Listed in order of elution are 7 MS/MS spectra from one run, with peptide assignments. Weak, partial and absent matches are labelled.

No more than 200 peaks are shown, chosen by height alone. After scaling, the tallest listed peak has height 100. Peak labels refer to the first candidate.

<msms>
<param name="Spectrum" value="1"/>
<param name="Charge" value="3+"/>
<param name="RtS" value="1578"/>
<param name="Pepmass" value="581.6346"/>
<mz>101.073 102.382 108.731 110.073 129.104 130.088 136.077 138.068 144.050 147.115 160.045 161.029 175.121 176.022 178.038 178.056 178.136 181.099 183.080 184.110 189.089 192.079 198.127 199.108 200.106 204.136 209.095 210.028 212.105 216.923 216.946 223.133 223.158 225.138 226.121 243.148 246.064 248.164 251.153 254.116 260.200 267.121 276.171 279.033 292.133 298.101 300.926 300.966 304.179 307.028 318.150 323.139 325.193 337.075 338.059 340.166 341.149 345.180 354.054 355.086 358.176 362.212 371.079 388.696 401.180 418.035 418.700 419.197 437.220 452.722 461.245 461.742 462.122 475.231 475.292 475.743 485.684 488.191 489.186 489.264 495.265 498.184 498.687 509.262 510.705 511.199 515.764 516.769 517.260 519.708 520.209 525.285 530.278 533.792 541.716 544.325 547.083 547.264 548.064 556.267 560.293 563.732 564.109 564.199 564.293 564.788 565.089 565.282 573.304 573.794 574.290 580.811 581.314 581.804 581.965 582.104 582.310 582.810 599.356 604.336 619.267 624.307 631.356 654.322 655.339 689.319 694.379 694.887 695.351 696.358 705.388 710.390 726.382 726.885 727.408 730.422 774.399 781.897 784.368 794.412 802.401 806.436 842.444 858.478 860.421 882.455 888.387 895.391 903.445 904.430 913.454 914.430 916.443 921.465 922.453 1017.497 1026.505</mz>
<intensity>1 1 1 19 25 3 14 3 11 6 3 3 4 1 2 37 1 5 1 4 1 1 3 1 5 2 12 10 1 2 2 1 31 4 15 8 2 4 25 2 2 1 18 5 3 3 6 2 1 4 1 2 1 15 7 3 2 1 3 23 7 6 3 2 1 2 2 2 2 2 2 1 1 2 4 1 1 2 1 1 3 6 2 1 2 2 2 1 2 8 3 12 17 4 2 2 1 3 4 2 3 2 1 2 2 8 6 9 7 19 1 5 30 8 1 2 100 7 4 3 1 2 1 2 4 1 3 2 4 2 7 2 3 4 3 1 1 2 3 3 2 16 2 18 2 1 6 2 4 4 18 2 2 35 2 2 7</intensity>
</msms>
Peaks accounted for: y1 +K 147.115, y2 +T 248.164, y6 624.307, y7 +A 695.351, y8 +V 794.412, y12++ 655.339, y14++ +AA 726.382, b2 +YQ 292.133, b7++ 418.700, b8++ +L 475.231, b10++ +VA 560.293, y1-H2O 129.104, y1-NH3 130.088, y14-CH4SO++ 694.379, y15-NH3++ 781.897, b9-H2O++ 515.764, imm Q 101.073, imm H 110.073, imm Y 136.077, y7 isotope 696.358, y14++ isotope 726.885
Best match: YQAAHHQLVASAM(ox)ATK
Confidence in the match: 0.90
Alternatives: none found
Monoisotopic mass: 1741.8570 Da
Residues whose order the peaks leave open: Y1-Q2, H5-Q7, S11-A14
Another precursor seems to contribute: HIADQPNQIK [z=2] - b2 251.153, y2 260.200, b4 437.220, b5 565.282, y5 599.356, y7 842.444, b8 904.430

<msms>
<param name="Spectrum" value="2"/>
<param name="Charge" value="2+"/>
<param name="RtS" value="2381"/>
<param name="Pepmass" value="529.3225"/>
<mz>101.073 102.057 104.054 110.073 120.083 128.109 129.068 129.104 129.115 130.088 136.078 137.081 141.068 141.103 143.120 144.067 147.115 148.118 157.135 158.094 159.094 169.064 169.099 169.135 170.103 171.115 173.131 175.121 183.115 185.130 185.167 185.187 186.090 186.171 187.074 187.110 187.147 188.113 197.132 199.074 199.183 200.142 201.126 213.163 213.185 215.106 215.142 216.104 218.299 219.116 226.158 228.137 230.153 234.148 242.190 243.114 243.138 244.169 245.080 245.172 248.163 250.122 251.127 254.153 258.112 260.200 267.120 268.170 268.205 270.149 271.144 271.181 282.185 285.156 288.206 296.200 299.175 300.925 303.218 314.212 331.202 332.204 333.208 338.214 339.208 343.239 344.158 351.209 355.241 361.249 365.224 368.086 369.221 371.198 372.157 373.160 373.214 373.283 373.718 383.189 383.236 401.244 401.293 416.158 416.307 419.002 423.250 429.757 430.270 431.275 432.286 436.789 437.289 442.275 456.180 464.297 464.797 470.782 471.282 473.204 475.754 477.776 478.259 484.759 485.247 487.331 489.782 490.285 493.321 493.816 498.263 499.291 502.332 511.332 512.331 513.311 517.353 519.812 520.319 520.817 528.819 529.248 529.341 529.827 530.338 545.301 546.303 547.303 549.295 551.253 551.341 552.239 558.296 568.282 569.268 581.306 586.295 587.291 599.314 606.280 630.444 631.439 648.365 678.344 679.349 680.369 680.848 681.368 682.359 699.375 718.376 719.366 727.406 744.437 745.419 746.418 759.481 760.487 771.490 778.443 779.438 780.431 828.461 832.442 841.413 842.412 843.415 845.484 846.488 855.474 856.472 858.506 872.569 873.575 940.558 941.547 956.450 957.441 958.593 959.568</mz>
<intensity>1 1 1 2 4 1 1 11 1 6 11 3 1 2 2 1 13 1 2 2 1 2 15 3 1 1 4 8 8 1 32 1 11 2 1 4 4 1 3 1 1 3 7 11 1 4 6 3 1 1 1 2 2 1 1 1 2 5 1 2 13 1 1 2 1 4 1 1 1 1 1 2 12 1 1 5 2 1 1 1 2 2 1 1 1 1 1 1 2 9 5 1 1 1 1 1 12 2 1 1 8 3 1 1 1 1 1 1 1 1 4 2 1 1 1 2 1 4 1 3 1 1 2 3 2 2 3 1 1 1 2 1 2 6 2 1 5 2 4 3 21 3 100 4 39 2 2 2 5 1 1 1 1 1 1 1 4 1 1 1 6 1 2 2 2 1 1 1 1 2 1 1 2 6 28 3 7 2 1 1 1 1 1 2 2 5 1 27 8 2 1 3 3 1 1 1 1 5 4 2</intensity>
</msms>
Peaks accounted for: y1 +K 147.115, y2 +I 260.200, y3 +L 373.283, y4 +E 502.332, y6 +NQ 744.437, y7 +T 845.484, y7++ 423.250, b2 +VL 213.163, b3 +T 314.212, y1-H2O 129.104, y1-NH3 130.088, y2-H2O 242.190, y6-NH3 727.406, y7-NH3 828.461, y8-H2O 940.558, y8-NH3 941.547, y8-H2O++ 470.782, b3-H2O 296.200, b7-H2O 780.431, a2 185.167, precursor-H2O++ 520.319, internal QEL 371.198, internal NQE 372.157, internal TNQE 473.204, imm Q 101.073, imm E 102.057, y1 isotope 148.118, a2 isotope 186.171, internal NQE isotope 373.160, y8-H2O++ isotope 471.282, precursor-H2O++ isotope 520.817, y7 isotope 846.488
Best match: VLTNQELIK
Confidence in the match: 0.99
Alternatives: none found
Monoisotopic mass: 1056.6179 Da
Residues whose order the peaks leave open: V1-L2, N4-Q5
Another precursor seems to contribute: ANLEITLKR [z=2] - y1 175.121, b2 186.090, b3 299.175, y2 303.218, y3 416.307, y4 517.353, y6 759.481, y7 872.569

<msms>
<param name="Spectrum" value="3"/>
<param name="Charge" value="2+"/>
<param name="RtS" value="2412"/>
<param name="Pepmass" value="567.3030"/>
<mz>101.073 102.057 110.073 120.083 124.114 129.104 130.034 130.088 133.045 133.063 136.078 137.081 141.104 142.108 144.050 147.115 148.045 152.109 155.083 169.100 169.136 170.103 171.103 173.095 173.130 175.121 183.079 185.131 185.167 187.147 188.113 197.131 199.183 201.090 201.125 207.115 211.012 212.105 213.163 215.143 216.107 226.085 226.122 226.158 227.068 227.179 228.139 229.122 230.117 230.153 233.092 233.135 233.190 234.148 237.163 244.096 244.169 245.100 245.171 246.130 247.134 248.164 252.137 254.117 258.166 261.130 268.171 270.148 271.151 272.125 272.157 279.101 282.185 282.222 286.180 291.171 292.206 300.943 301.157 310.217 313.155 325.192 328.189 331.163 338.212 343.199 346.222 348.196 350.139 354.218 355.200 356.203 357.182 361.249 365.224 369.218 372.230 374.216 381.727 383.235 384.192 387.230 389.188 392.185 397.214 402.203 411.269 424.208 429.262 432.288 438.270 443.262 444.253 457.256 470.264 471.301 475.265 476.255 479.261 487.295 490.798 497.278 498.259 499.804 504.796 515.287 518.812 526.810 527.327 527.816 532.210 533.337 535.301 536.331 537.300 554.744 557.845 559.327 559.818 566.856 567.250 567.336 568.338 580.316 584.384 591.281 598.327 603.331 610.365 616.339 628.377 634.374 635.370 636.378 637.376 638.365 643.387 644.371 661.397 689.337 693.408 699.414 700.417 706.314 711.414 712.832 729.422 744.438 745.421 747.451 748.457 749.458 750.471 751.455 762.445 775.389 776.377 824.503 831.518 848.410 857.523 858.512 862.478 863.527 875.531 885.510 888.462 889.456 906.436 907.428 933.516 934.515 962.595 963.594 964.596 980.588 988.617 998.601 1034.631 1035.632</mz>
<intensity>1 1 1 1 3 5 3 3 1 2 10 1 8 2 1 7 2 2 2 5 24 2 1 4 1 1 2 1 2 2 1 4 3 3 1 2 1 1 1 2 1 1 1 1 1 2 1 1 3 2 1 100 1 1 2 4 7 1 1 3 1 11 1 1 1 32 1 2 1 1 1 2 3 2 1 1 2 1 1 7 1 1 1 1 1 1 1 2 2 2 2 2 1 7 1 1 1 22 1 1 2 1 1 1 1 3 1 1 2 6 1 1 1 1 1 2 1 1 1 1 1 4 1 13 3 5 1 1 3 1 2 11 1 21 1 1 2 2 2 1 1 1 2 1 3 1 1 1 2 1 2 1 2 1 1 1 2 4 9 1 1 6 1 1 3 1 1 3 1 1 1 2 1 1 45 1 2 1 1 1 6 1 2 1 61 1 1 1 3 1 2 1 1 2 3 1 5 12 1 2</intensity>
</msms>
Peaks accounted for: y1 +K 147.115, y2 +P 244.169, y3 +Q 372.230, y4 +V 471.301, y5 +L 584.384, y6 +D 699.414, y7 +Y 862.478, y8 +A 933.516, b2 +EA 201.090, b3 +A 272.125, y1-H2O 129.104, y1-NH3 130.088, y2-H2O 226.158, y3-H2O 354.218, y3-NH3 355.200, b2-H2O 183.079, b3-H2O 254.117, b5-H2O 532.210, a1 102.057, a2 173.095, imm Q 101.073, imm Y 136.078, imm Y isotope 137.081, y2 isotope 245.171, y6 isotope 700.417, y8 isotope 934.515
Best match: EAAYDLVQPK
Confidence in the match: 0.90
Alternatives: none found
Monoisotopic mass: 1132.5764 Da
Residues whose order the peaks leave open: E1-A2

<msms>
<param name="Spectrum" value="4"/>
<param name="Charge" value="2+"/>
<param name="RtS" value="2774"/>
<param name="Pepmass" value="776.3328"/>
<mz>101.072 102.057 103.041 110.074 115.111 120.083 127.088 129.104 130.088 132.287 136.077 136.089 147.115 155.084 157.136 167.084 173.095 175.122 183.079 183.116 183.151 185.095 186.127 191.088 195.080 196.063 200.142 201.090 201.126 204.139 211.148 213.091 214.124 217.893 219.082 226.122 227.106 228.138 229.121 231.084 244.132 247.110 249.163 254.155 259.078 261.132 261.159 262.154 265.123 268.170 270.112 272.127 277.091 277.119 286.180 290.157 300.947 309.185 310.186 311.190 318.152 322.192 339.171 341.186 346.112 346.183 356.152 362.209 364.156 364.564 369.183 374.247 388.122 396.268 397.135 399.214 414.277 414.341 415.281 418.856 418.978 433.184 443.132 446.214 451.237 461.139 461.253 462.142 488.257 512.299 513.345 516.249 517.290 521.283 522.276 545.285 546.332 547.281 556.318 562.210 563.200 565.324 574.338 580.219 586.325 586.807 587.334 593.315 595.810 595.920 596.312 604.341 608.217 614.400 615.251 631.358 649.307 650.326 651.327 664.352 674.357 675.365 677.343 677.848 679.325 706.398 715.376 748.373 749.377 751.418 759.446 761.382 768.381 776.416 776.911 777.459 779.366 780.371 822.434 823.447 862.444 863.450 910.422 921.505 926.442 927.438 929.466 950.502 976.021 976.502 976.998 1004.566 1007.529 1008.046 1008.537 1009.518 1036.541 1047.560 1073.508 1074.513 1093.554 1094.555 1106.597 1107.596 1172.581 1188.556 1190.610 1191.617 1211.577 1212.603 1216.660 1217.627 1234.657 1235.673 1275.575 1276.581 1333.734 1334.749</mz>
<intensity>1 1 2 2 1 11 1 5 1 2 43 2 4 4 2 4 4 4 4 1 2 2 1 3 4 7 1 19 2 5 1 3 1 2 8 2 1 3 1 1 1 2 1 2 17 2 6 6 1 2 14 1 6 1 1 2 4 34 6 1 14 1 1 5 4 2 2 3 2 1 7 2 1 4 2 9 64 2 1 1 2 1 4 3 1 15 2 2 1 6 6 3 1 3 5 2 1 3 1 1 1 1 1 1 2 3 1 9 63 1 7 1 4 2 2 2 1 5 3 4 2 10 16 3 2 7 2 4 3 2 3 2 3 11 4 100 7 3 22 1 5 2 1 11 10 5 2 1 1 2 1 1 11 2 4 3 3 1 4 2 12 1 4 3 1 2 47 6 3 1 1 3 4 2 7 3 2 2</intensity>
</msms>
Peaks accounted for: y1 +K 147.115, y2 +N 261.159, y3 +L 374.247, y4 +M(ox) 521.283, y5 +E 650.326, y6 +E 779.366, y7 +F 926.442, y8 +F 1073.508, y9 +D 1188.556, y10 +S 1275.575, b2 +EM(ox) 277.091, y1-H2O 129.104, y1-NH3 130.088, y2-NH3 244.132, y5-CH4SO 586.325, y6-CH4SO 715.376, y7-CH4SO 862.444, y8-CH4SO 1009.518, y10-CH4SO 1211.577, b2-CH4SO 213.091, b2-H2O 259.078, b3-H2O 346.112, b4-H2O 461.139, b5-H2O 608.217, a1 102.057, imm F 120.083, b4-H2O isotope 462.142, y5 isotope 651.327, y6 isotope 780.371, y7-CH4SO isotope 863.450, y7 isotope 927.438, y8 isotope 1074.513, y10 isotope 1276.581
Best match: EM(ox)SDFFEEM(ox)LNK
Confidence in the match: 0.90
Alternatives: none found
Monoisotopic mass: 1550.6269 Da
Residues whose order the peaks leave open: E1-M2
Another precursor seems to contribute: M(ox)AVQVGAQFLESQK [z=2] - b2 219.082, b3 318.152, y3 362.209, b4 446.214, b5 545.285, y5 604.341, y8 950.502, y9 1007.529, y10 1106.597, b11 1190.610, y11 1234.657, y12 1333.734

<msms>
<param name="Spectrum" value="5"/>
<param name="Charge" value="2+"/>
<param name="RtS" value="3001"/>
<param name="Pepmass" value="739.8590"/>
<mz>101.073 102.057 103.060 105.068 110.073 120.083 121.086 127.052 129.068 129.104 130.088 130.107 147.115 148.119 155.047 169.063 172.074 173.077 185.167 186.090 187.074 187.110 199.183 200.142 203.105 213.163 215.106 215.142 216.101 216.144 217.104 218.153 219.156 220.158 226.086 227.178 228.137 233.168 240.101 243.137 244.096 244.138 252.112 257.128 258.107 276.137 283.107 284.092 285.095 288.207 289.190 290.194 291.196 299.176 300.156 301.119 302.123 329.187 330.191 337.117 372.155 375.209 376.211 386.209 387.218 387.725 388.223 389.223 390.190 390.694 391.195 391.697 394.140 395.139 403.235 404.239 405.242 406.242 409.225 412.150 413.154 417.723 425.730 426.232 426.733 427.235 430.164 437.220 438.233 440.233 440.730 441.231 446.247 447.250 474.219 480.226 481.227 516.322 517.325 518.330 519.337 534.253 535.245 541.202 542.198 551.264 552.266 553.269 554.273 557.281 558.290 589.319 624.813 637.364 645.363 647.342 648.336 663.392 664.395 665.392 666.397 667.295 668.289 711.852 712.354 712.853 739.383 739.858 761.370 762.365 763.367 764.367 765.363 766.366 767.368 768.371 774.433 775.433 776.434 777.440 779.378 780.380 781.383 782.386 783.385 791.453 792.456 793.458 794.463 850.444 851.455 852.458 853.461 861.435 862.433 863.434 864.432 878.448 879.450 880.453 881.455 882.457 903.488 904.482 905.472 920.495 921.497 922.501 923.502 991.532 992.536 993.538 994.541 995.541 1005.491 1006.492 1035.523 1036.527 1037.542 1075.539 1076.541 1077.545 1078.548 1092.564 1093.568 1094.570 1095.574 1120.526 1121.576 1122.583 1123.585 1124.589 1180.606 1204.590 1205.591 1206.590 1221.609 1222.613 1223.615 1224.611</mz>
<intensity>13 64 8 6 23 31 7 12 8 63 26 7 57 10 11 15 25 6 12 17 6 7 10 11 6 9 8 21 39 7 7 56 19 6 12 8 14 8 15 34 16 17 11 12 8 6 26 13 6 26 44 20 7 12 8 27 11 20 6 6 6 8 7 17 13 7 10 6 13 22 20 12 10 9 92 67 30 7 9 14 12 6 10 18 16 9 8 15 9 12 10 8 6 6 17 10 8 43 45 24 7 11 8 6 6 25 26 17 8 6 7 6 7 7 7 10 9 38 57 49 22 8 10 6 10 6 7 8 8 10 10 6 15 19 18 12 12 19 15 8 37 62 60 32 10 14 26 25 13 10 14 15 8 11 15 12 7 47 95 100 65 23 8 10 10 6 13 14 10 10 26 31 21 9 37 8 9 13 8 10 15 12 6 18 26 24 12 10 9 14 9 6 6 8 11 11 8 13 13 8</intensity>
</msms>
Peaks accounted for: y2 +IR 288.207, y3 +D 403.235, y4 +W 589.319, y6 +GD 761.370, y8 +PF 1005.491, y9 +D 1120.526, y10++ +K 624.813, y3-NH3 386.209, a2 203.105, precursor++ 739.858, imm E 102.057, imm F 120.083, imm E isotope 103.060, imm F isotope 121.086, y8 isotope 1006.492
Best match: TEKDPFGDWDIR
Confidence in the match: 0.65
Alternatives: anything else (0.35)

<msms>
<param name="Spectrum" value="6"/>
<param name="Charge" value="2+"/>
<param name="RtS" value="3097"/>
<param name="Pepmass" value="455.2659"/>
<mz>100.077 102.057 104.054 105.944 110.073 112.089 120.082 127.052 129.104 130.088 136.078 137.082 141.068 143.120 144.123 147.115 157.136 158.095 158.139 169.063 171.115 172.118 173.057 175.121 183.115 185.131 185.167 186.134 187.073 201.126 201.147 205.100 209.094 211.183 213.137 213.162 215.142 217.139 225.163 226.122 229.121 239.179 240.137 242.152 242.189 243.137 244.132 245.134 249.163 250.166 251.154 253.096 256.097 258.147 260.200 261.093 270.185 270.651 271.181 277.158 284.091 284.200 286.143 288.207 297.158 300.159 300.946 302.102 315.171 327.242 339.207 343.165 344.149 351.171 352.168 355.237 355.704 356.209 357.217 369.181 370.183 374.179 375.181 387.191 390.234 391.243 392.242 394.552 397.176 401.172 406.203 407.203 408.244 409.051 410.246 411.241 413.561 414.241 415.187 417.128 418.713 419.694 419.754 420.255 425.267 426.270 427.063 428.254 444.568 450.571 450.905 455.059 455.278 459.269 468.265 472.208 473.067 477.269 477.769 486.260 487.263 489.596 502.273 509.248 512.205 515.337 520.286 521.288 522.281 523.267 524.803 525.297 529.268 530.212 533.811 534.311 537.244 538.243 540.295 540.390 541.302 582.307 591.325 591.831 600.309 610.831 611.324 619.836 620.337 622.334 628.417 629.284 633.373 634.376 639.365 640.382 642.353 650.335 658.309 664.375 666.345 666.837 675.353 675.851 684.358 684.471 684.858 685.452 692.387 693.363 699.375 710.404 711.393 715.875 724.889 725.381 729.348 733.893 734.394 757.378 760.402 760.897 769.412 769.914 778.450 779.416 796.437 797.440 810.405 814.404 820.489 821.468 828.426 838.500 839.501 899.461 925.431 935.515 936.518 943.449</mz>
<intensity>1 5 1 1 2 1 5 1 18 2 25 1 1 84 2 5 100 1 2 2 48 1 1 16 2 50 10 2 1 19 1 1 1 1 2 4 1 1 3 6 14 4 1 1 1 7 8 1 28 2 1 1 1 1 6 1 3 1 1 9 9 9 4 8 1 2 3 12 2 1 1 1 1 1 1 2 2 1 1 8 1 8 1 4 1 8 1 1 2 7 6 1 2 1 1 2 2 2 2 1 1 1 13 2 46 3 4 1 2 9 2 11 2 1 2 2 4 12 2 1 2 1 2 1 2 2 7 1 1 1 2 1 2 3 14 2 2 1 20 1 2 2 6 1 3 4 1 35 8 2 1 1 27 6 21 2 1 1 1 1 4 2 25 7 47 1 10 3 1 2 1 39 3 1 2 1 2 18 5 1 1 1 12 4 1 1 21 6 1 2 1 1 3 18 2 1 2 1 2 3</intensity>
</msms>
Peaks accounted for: y1 +K 147.115, y2 +L 260.200, y3 +M 391.243, y4 +E 520.286, y5 +L 633.373, y6 +Y 796.437, b2 +IY 277.158, b5 +LEM 650.335, y1-H2O 129.104, y1-NH3 130.088, y2-H2O 242.189, y4-H2O 502.273, y6-NH3 779.416, a2 249.163, a5 622.334, imm E 102.057, imm M 104.054, imm Y 136.078, imm Y isotope 137.082, a2 isotope 250.166, y3 isotope 392.242, y4 isotope 521.288, y5 isotope 634.376, y6 isotope 797.440
Best match: IYLEMLK
Confidence in the match: 0.90
Alternatives: none found
Monoisotopic mass: 908.5041 Da
Residues whose order the peaks leave open: none

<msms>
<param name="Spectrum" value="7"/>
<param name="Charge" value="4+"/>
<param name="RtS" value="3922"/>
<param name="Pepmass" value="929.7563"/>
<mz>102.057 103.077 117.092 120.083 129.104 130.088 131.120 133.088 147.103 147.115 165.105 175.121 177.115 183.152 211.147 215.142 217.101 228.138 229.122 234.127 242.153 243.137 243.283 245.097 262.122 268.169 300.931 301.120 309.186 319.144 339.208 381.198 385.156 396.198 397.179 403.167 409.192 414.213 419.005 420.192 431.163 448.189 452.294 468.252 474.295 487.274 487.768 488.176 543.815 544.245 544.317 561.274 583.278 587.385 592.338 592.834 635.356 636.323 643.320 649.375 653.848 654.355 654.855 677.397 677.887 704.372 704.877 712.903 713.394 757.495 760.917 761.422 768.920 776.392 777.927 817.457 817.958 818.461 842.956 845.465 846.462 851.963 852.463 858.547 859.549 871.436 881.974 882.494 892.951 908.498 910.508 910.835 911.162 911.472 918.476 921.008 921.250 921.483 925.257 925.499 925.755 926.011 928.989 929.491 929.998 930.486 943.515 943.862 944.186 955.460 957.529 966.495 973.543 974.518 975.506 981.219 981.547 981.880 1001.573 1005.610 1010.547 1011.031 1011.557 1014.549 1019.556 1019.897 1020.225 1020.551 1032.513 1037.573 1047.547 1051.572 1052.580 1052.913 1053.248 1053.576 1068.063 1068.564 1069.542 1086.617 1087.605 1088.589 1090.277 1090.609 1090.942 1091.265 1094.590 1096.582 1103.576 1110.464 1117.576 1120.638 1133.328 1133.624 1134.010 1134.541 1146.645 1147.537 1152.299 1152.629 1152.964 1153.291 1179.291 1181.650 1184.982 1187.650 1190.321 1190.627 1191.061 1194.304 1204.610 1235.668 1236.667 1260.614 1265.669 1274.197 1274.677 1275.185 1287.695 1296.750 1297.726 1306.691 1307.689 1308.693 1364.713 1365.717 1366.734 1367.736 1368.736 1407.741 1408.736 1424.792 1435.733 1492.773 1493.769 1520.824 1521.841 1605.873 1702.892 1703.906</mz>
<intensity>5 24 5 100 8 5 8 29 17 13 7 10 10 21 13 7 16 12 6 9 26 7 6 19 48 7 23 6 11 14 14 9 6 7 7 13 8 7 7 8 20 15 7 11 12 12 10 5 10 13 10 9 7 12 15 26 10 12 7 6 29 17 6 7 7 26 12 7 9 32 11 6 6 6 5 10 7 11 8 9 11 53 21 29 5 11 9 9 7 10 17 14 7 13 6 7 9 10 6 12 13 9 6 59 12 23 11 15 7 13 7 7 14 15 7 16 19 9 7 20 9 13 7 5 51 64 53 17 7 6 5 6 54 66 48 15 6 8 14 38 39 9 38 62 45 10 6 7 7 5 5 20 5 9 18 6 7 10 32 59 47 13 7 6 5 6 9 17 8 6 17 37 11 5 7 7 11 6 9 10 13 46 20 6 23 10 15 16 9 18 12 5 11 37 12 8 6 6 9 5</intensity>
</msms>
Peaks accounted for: y1 +R 175.121, y11 1306.691, y11++ 653.848, y12 +T 1407.741, y12++ 704.372, y13 +I 1520.824, y13++ 760.917, y14++ +I 817.457, y15++ +E 881.974, y18++ +GSL 1010.547, y19++ +D 1068.063, y25+++ 943.515, y26+++ +L 981.219, y27+++ +D 1019.556, y28+++ +V 1052.580, y29+++ +L 1090.277, y31+++ +GE 1152.299, y32+++ +N 1190.321, b2 +FN 262.122, b3 +G 319.144, b4 +E 448.189, b5 +L 561.274, b2-NH3 245.097, b4-NH3 431.163, b5-NH3 544.245, b6-NH3 643.320, b8-NH3 871.436, a2 234.127, a4 420.192, precursor-H2O++++ 925.257, precursor-NH3++++ 925.499, internal NGE 301.120, imm E 102.057, imm F 120.083, y11++ isotope 654.355, y11++ 2nd isotope 654.855, y12++ isotope 704.877, y13++ isotope 761.422, y14++ isotope 817.958, y14++ 2nd isotope 818.461, precursor-NH3++++ isotope 925.755, precursor-NH3++++ 2nd isotope 926.011, y26+++ isotope 981.547, y26+++ 2nd isotope 981.880, y27+++ isotope 1019.897, y27+++ 2nd isotope 1020.225, y27+++ 3rd isotope 1020.551, y28+++ isotope 1052.913, y28+++ 2nd isotope 1053.248, y28+++ 3rd isotope 1053.576, y19++ isotope 1068.564, y29+++ isotope 1090.609, y29+++ 2nd isotope 1090.942, y31+++ isotope 1152.629, y31+++ 2nd isotope 1152.964, y31+++ 3rd isotope 1153.291, y11 isotope 1307.689, y11 2nd isotope 1308.693, y12 isotope 1408.736
Best match: FNGELVDLVRPLEVDGSLEIITPDHEDALQIIR
Confidence in the match: 0.45
Alternatives: FNGELVDLVRPLEVDGSLEIITPDHEDALQILR (0.45)
I/L variants: identical fragment masses.
Another precursor seems to contribute: LQANAHPIQLPIGAEDDFTGIIDLVK [z=3] - y1 147.115, b2 242.153, y4 474.295, y5 587.385, y7 757.495, y9 1005.610, b10 1086.617, y10 1120.638, y11 1235.668, b12 1296.750, y12 1364.713, y14 1492.773

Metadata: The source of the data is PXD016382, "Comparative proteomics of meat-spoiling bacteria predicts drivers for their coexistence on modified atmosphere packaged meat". Experimental condition: material: bacterial cells; medium: meat simulation medium; time: exponential growth phase. The digest was prepared with trypsin. How were the spectra acquired? On Q Exactive HF-X, using HCD.